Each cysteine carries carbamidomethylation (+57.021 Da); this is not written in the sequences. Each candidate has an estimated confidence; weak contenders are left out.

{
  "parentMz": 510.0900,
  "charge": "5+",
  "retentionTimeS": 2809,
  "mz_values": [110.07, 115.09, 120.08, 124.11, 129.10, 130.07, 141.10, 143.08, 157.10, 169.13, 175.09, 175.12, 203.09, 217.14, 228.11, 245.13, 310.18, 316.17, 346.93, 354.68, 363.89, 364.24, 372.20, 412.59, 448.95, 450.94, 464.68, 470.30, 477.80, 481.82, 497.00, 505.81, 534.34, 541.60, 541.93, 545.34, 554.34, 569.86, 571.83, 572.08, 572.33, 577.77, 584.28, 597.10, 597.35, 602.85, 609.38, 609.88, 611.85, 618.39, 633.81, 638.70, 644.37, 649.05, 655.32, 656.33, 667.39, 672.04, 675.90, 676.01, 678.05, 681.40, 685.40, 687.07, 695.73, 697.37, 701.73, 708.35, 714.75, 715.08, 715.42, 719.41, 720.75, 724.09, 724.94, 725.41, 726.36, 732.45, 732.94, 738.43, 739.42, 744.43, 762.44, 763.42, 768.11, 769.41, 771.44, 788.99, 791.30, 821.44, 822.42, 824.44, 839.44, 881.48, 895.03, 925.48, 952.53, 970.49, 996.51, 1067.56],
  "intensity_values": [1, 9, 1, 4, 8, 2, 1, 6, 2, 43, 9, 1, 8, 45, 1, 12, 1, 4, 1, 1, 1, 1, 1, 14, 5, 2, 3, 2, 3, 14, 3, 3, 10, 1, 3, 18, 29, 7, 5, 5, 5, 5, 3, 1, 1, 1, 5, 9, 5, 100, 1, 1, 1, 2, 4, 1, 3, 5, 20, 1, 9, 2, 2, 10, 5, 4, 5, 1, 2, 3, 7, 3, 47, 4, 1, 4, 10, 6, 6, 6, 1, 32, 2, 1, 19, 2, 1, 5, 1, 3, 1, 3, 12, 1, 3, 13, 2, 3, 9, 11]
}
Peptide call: IMAATNRPDIIDPAILRPGRLDK
Assignment confidence: high
Chemical formula: C111H192N34O32S
Precursor mass error: -1.0 ppm
Matched intensity: 56%
Bond coverage: 15 of 22
Protein's organism: Homo sapiens
Assignments:
  115.09 internal AA-CO
  129.10 y1-H2O
  143.08 internal AA
  175.09 internal MA-CO
  203.09 internal MA
  217.14 a2
  245.13 b2
  316.17 b3
  372.20 internal TNR
  412.59 y11³⁺
  450.94 y12³⁺
  477.80 y8²⁺
  534.34 y9²⁺
  569.86 y10²⁺
  584.28 b6-H2O
  609.38 y11-H2O²⁺
  609.88 y11-NH3²⁺
  618.39 y11²⁺
  649.05 y17³⁺
  667.39 y6-H2O
  675.90 y12²⁺
  685.40 y6
  687.07 y18³⁺
  720.75 y19³⁺
  732.45 y13²⁺
  744.43 y20³⁺
  762.44 b21³⁺
  768.11 y21³⁺
  788.99 y14²⁺
  895.03 y16²⁺
  970.49 b9

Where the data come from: Species: Homo sapiens. Acquired with HCD fragmentation.